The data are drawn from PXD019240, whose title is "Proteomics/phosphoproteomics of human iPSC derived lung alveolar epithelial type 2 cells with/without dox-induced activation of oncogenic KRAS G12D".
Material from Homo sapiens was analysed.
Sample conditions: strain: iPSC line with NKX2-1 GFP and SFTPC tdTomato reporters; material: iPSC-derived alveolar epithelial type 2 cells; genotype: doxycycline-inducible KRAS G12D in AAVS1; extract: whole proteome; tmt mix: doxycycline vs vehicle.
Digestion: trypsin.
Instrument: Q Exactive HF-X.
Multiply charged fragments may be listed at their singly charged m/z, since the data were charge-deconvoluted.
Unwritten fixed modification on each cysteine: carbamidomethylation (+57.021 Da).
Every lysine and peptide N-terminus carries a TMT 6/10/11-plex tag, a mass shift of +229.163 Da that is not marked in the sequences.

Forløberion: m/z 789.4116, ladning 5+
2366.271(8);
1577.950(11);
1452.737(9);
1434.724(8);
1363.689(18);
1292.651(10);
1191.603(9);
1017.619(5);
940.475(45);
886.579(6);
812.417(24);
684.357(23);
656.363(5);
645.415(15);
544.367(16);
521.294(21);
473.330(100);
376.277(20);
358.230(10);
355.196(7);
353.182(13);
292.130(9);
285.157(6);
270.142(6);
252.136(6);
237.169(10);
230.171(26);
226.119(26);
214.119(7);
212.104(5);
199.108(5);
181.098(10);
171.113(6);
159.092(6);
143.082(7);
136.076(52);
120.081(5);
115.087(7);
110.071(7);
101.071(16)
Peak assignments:
y1 +K	376.277
y2 +P	473.330
y2++	237.169
y3 +A	544.367
y4 +T	645.415
b1 +Q	358.230
b2 +Y	521.294
b3 +Y	684.357
b4 +Q	812.417
b5 +Q	940.475
b11	1452.737
b8-H2O	1191.603
b9-H2O	1292.651
b10-H2O	1363.689
b11-H2O	1434.724
a3	656.363
AA-CO internal	115.087
AA internal	143.082
AV internal	171.113
PT-H2O internal	181.098
PT internal	199.108
AAA internal	214.119
QP internal	226.119
AAAA internal	285.157
YQ internal	292.130
PSVA internal	355.196
Q immonium	101.071
Y immonium	136.076
whole tag	230.171
Interpretation: QYYQQPTATAAAVAAAAQPQPSVAETYYQTAPK [strong, 90%]
Mods: only the fixed ones | Chemical formula: C172[13C]8H274N42[15N]2O55 | Mass error: +0.3 ppm | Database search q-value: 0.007 | Measured neutral mass: 3942.022 Da